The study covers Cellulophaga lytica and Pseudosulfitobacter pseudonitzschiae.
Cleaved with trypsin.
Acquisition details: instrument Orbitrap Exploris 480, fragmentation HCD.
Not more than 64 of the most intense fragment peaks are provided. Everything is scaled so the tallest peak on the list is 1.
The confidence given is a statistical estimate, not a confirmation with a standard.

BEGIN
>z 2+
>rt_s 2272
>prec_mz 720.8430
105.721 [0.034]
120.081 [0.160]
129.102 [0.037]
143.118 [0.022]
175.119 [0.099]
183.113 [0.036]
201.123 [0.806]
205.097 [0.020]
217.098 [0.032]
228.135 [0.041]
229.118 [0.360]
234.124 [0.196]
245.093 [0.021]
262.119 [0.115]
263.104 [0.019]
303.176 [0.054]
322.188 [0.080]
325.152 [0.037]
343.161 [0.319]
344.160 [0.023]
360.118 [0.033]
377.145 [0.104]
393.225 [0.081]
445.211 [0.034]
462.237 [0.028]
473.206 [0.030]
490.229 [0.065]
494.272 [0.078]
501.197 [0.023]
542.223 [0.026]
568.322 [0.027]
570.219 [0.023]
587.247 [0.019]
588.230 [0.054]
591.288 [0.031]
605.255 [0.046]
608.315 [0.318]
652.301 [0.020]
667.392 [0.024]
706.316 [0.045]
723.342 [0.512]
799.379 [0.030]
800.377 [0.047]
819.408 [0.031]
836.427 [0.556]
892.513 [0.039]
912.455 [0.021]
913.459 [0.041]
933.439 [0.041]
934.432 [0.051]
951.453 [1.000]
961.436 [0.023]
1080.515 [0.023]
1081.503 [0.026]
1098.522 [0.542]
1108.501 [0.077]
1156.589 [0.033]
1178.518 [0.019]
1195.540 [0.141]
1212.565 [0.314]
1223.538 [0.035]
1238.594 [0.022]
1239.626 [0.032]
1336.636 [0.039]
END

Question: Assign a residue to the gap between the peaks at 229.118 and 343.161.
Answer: For a gap of 114.043, the match is asparagine (N), with residue mass 114.043.

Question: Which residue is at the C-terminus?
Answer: R = arginine.

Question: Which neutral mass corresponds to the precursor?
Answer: 1439.671 Da, which is the difference m/z − 1.00728 multiplied by 2.

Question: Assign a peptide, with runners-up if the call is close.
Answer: DLNFDLDNTAFR
ID confidence: near certain, 99%

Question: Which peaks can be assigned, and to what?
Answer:
m/z 175.119: y1 +R
m/z 322.188: y2 +F
m/z 393.225: y3 +A
m/z 494.272: y4 +T
m/z 608.315: y5 +N
m/z 723.342: y6 +D
m/z 836.427: y7 +L
m/z 951.453: y8 +D
m/z 1098.522: y9 +F
m/z 1212.565: y10 +N
m/z 229.118: b2 +DL
m/z 343.161: b3 +N
m/z 490.229: b4 +F
m/z 605.255: b5 +D
m/z 591.288: y5-NH3
m/z 706.316: y6-NH3
m/z 819.408: y7-NH3
m/z 933.439: y8-H2O
m/z 934.432: y8-NH3
m/z 1080.515: y9-H2O
m/z 1081.503: y9-NH3
m/z 1195.540: y10-NH3
m/z 325.152: b3-H2O
m/z 473.206: b4-NH3
m/z 587.247: b5-H2O
m/z 588.230: b5-NH3
m/z 201.123: a2
m/z 462.237: a4
m/z 228.135: internal LN
m/z 234.124: internal NF-CO
m/z 262.119: internal NF
m/z 263.104: internal FD
m/z 377.145: internal NFD
m/z 120.081: Imm-F

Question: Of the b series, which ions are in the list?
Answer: b2, b3, b4 and b5.

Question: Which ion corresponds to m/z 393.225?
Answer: mz=393.225; ion=y3; description=the last 3 residues (AFR), charge 1+

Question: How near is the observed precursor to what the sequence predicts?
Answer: theoretical_mz=720.8413; error=+2.3 ppm.

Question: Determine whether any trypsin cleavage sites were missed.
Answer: Missed cleavages: none.